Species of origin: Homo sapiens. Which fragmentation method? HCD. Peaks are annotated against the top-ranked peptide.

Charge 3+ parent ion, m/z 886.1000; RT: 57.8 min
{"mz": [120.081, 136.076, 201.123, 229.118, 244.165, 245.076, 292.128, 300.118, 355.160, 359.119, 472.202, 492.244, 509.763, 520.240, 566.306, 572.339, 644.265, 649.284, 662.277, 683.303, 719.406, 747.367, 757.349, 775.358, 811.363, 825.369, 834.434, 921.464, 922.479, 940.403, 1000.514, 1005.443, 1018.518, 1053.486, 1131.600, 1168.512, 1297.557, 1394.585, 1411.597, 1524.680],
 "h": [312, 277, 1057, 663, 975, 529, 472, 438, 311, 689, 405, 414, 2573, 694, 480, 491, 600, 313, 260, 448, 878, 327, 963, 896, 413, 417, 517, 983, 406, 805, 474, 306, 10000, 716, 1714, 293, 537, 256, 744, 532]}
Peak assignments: 120.08: immonium F, 136.08: immonium Y, 201.12: a(2)+, 229.12: b(2)+, 244.17: y(2)+, 245.08: int. DE, 292.13: int. YQ, 300.12: int. PSD, 355.16: b(4)-H2O+, 359.12: int. DEN, 472.20: int. IDEN, 492.24: a(5)+, 509.76: y(10)++, 520.24: b(5)+, 566.31: y(11)++, 572.34: y(6)+, 683.30: b(6)+, 719.41: y(7)+, 811.36: b(7)+, 834.43: y(8)+, 921.46: y(9)+, 940.40: b(8)+, 1000.51: y(10)-H2O+, 1018.52: y(10)+, 1053.49: b(9)+, 1131.60: y(11)+, 1168.51: b(10)+, 1297.56: b(11)+, 1411.60: b(12)+, 1524.68: b(13)+
Candidates, best first:
1. DLSGFYQEIDENILPSDFGGTLPK with an M+1 precursor | highly likely
Calculated mass: 2654.2752 Da; Cleavages seen: 16 of 23; Protein: Retinaldehyde-binding protein 1 (RLBP1, P12271); Residues: 272-295; Measured neutral mass: 2655.278 Da (M+1 peak); Order not shown by the fragments: D1-L2, S3-F5, G19-L22, P23-K24